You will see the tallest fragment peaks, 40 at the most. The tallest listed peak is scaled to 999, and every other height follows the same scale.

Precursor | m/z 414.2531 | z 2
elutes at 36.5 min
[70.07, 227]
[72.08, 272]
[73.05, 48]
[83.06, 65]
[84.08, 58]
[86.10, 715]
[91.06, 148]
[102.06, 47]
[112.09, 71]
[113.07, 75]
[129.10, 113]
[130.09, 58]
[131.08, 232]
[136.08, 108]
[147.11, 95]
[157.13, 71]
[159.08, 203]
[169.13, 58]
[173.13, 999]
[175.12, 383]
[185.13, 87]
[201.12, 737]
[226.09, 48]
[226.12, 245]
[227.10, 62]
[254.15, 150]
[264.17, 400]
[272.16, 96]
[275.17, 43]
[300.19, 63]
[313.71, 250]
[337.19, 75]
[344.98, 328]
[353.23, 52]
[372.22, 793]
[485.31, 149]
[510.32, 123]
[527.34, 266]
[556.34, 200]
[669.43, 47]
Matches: {"ASLALPQK": "99%"}
Elemental formula: C37H66N10O11; Calculated mass: 826.4913 Da; Precursor mass error: +0.5 ppm; Explained intensity: 38%; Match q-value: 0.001; Protein match: Treacle protein (Tcof1, O08784); Species: Mus musculus; Precursor neutral mass: 826.492 Da
Peak annotations:
[70.07, 227] immonium P
[72.08, 272] n/a
[73.05, 48] n/a
[83.06, 65] n/a
[84.08, 58] immonium K-NH3
[86.10, 715] immonium L/I
[91.06, 148] n/a
[102.06, 47] n/a
[112.09, 71] n/a
[113.07, 75] n/a
[129.10, 113] y1-H2O+
[130.09, 58] y1-NH3+
[131.08, 232] a2+
[136.08, 108] n/a
[147.11, 95] y1+
[157.13, 71] n/a
[159.08, 203] b2+
[169.13, 58] n/a
[173.13, 999] n/a
[175.12, 383] n/a
[185.13, 87] n/a
[201.12, 737] n/a
[226.09, 48] n/a
[226.12, 245] n/a
[227.10, 62] n/a
[254.15, 150] b3-H2O+
[264.17, 400] n/a
[272.16, 96] b3+
[275.17, 43] y2+
[300.19, 63] n/a
[313.71, 250] n/a
[337.19, 75] n/a
[344.98, 328] n/a
[353.23, 52] n/a
[372.22, 793] y3+
[485.31, 149] y4+
[510.32, 123] n/a
[527.34, 266] n/a
[556.34, 200] y5+
[669.43, 47] y6+

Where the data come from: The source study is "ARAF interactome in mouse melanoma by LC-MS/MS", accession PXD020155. The specimen is from Mus musculus. Peptides were produced with trypsin as the protease. Which instrument and fragmentation? Q Exactive HF-X and HCD.